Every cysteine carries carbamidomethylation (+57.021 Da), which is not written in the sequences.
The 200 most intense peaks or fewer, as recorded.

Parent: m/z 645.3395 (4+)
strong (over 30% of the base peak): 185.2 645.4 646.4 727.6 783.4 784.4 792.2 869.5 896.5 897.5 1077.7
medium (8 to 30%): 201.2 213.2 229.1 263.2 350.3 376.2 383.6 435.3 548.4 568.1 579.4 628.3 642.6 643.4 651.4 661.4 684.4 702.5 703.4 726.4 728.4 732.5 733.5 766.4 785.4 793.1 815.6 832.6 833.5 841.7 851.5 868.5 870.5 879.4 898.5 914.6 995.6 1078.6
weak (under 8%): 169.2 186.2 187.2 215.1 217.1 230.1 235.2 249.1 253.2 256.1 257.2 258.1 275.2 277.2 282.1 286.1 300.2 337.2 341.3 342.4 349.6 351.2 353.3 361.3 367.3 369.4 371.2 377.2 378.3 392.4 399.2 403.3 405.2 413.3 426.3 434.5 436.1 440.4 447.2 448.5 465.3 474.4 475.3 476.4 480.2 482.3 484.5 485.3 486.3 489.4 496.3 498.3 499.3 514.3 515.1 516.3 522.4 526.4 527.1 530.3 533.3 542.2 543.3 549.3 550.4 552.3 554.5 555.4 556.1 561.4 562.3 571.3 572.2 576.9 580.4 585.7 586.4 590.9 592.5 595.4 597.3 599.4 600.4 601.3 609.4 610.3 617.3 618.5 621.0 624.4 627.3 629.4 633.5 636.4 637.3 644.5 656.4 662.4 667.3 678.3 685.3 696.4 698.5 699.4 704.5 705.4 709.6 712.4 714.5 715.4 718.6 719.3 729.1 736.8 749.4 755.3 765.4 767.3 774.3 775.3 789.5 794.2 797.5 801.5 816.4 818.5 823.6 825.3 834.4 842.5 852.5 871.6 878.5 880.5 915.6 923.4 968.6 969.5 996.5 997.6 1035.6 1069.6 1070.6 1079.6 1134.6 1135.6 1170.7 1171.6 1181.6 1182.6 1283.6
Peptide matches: unknown

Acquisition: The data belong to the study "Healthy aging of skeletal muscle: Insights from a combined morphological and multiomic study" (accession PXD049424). The sample was taken from Homo sapiens. Protease for the digest: trypsin. How were the spectra acquired? On Orbitrap Fusion Lumos, using HCD. Fragment masses are of low resolution, good to about 0.5 m/z.